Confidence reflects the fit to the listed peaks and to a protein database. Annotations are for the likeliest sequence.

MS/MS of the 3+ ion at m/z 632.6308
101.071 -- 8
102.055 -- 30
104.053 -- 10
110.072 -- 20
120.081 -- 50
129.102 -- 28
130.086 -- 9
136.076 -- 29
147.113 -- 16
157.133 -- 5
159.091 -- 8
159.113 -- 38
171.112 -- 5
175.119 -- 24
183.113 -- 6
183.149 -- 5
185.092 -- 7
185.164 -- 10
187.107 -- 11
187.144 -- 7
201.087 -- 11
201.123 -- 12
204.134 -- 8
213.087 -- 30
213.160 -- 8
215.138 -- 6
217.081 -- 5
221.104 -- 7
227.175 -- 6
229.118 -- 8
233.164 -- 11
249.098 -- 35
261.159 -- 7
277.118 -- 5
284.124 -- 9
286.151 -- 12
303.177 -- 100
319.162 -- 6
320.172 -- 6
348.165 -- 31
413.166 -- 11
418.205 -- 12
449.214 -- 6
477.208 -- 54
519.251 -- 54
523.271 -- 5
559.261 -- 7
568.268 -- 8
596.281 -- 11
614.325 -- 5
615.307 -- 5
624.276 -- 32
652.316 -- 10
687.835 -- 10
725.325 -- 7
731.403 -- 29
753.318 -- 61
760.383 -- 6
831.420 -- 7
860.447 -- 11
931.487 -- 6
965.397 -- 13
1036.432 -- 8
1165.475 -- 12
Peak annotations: {"y1 +R": 175.119, "y2 +Q": 303.177, "y3 +D": 418.205, "y4 +T": 519.251, "y6 +VL": 731.403, "y7 +E": 860.447, "y8 +A": 931.487, "b2 +(-17.03)-QH": 249.098, "b3 +V": 348.165, "b4 +E": 477.208, "b5 +F": 624.276, "b6 +E": 753.318, "b8 +PD": 965.397, "b9 +A": 1036.432, "b10 +E": 1165.475, "y2-17": 286.151, "y5-18": 614.325, "y5-17": 615.307, "a2": 221.104, "a3": 320.172, "a4": 449.214, "a5": 596.281, "a6": 725.325, "internal PD-28": 185.092, "internal VL-28": 185.164, "internal LT-28": 187.144, "internal AE": 201.087, "internal VE-28": 201.123, "internal PD": 213.087, "internal VL": 213.160, "internal LT": 215.138, "internal TD": 217.081, "internal VE": 229.118, "internal EF": 277.118, "internal PDA": 284.124, "internal EPDA": 413.166, "Imm-Q": 101.071, "Imm-E": 102.055, "Imm-H": 110.072, "Imm-F": 120.081}
Sequences that fit:
#1 (-17.03)-QHVEFEPDAEVLTDQR (prob. 99%)
Modified residues: cyclisation to pyroglutamate on the N-terminus | Theoretical neutral mass: 1894.8697 Da | Error: +0.4 ppm | Intensity explained: 75% | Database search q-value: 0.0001 | From protein: Aluminum tubes, isoform G (alt, Q960Y8) | Residues: 111-126 | Species: Drosophila melanogaster | Measured neutral mass: 1894.871 Da | Order taken from the database: Q1-H2, P7-D8, V11-L12

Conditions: The sample was taken from Drosophila melanogaster. For digestion, trypsin was used. Recorded with HCD fragmentation (instrument: Q Exactive).